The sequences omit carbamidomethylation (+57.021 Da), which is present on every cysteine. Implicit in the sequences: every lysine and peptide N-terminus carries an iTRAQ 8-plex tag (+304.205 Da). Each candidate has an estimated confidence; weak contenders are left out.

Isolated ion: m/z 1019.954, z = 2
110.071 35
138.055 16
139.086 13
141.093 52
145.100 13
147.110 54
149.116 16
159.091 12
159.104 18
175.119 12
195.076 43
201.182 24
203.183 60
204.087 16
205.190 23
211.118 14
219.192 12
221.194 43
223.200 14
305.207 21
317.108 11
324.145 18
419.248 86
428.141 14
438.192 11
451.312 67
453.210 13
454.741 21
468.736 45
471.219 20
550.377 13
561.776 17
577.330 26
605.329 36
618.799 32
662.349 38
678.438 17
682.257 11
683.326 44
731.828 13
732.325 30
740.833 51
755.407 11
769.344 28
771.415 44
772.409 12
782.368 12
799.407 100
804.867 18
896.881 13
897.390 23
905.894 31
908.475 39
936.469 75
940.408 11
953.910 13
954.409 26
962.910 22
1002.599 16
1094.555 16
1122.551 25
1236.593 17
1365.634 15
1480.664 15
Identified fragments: 110.071 immonium H, 159.091 immonium W, 317.108 internal SDN, 419.248 b1, 577.330 a2, 605.329 b2, 618.799 b7^2, 662.349 b3, 683.326 b8^2, 731.828 b9-17^2, 771.415 a4, 799.407 b4, 896.881 b13-17^2, 897.390 b13-17^2 13C, 908.475 a5, 936.469 b5, 953.910 b14-17^2, 954.409 b14-17^2 13C, 1094.555 a6, 1122.551 b6, 1236.593 b7, 1365.634 b8
Ranked matches:
1. NWGHHWNENGASDNP: almost certain
PTMs: only the fixed ones
Formula: C81[13C]7H119N28[15N]O28
Monoisotopic mass: 2037.8985 Da
Bonds covered: 8 of 14
Measured neutral mass: 2037.893 Da
Termini: one end was not made by the enzyme
Order not fixed by the main ion series: N9-P15

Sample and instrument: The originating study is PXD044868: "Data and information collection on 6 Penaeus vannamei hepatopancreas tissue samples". The sample derives from Penaeus vannamei. Recorded for this sample: material: hepatopancreas; treatment: white spot syndrome virus infection; time: 12 h post infection. The digest was prepared with trypsin. Source instrument: Q Exactive HF.